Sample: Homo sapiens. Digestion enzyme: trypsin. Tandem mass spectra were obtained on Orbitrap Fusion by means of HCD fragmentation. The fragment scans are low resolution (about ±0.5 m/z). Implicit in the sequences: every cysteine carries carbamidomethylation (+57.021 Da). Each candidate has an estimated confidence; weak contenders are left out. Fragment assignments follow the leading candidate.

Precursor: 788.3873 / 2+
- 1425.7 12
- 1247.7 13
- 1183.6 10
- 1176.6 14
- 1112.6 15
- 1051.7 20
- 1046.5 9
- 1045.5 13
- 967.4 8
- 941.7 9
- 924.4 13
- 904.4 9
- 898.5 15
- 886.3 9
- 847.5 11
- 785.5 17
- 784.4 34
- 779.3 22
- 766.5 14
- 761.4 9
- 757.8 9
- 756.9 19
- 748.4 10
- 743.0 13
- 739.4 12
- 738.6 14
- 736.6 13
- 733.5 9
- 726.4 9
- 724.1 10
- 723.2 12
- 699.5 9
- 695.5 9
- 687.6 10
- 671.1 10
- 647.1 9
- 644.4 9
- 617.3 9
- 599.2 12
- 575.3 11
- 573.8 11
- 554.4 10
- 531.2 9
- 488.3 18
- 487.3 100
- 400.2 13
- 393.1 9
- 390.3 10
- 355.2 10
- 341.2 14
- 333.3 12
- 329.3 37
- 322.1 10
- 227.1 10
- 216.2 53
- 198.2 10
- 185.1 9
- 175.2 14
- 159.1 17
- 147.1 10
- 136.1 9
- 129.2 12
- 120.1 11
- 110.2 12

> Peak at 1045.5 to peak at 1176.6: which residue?
Peak-to-peak difference 131.1; matches methionine (M), residue mass 131.0.

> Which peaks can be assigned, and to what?
487.3 y4, 216.2 b2, 329.3 b3, 784.4 y7, 488.3 y4 isotope, 785.5 y7 isotope, 159.1 imm W, 898.5 y8, 1176.6 y10, 1045.5 y9, 400.2 b4, 1247.7 y11, 333.3 y2, 129.2 y1-H2O, 390.3 y3, 147.1 y1, 198.2 b2-H2O, 1046.5 y9 isotope, 531.2 b5

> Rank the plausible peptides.
TNLAMM(ox)NPSLPGWK, high

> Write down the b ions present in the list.
b2, b3, b4 and b5.